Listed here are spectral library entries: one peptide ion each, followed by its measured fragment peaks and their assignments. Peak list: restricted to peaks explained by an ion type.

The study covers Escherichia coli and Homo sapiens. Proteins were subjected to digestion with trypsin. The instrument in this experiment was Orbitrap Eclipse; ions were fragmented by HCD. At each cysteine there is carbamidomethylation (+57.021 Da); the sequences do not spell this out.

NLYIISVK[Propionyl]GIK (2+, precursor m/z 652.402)
129.102 Th / 24 = y1-H2O; 136.076 Th / 51 = immonium Y; 147.113 Th / 14 = y1; 200.139 Th / 100 = a2;
228.134 Th / 47 = b2; 317.218 Th / 14 = y3; 355.234 Th / 80 = internal K[Propionyl]GI; 391.197 Th / 68 = b3;
501.339 Th / 25 = y4; 600.408 Th / 8 = y5; 687.439 Th / 45 = y6; 800.523 Th / 80 = y7;
913.606 Th / 68 = y8; 1076.668 Th / 71 = y9
Assignment confidence: 90%

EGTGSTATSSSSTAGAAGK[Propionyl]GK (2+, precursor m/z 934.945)
129.102 Th / 5 = y1-H2O; 147.113 Th / 8 = y1; 204.134 Th / 20 = y2; 270.109 Th / 9 = b3-H2O;
299.171 Th / 7 = internal GK[Propionyl]G; 313.187 Th / 7 = internal AGK[Propionyl]; 327.130 Th / 31 = b4-H2O; 388.256 Th / 20 = y3;
414.162 Th / 18 = b5-H2O; 445.277 Th / 72 = y4; 515.212 Th / 7 = b6-H2O; 516.314 Th / 48 = y5;
586.246 Th / 25 = b7-H2O; 587.352 Th / 16 = y6; 604.256 Th / 18 = b7; 644.373 Th / 60 = y7;
687.298 Th / 20 = b8-H2O; 715.409 Th / 37 = y8; 816.456 Th / 28 = y9; 903.489 Th / 30 = y10;
990.522 Th / 38 = y11; 1077.555 Th / 64 = y12; 1164.585 Th / 96 = y13; 1265.633 Th / 100 = y14;
1318.658 Th / 8 = y15-H2O; 1336.669 Th / 52 = y15; 1437.722 Th / 22 = y16; 1524.745 Th / 8 = y17
Assignment confidence: 90%

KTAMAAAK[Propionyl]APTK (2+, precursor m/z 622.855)
104.053 Th / 6 = immonium M; 129.102 Th / 100 = y1-H2O; 130.086 Th / 7 = y1-NH3; 147.113 Th / 23 = y1;
173.092 Th / 7 = internal TA; 199.107 Th / 6 = internal PT; 212.139 Th / 11 = b2-H2O; 230.150 Th / 15 = b2;
248.161 Th / 6 = y2; 301.187 Th / 7 = b3; 327.203 Th / 13 = y3-H2O; 345.160 Th / 5 = internal AMAA;
345.214 Th / 49 = y3; 398.241 Th / 8 = y4-H2O; 416.251 Th / 34 = y4; 503.268 Th / 5 = b5;
574.307 Th / 5 = b6; 600.374 Th / 18 = y5; 613.853 Th / 19 = p-H2O²⁺; 671.410 Th / 28 = y6;
742.448 Th / 39 = y7; 813.485 Th / 43 = y8; 829.462 Th / 10 = b8; 900.495 Th / 17 = b9;
944.525 Th / 23 = y9; 1015.563 Th / 48 = y10; 1098.599 Th / 12 = b11; 1116.612 Th / 38 = y11
Assignment confidence: 90%

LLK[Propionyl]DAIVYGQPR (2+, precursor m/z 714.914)
136.076 Th / 95 = immonium Y; 175.119 Th / 40 = y1; 199.180 Th / 50 = a2; 227.175 Th / 21 = b2;
272.172 Th / 22 = y2; 300.155 Th / 48 = internal DAI; 371.193 Th / 39 = internal K[Propionyl]DA; 411.297 Th / 18 = b3;
457.252 Th / 23 = y4; 484.277 Th / 20 = internal LK[Propionyl]DA; 620.315 Th / 55 = y5; 719.384 Th / 92 = y6;
832.468 Th / 47 = y7; 903.505 Th / 48 = y8; 1018.531 Th / 100 = y9; 1202.652 Th / 49 = y10
Assignment confidence: 90%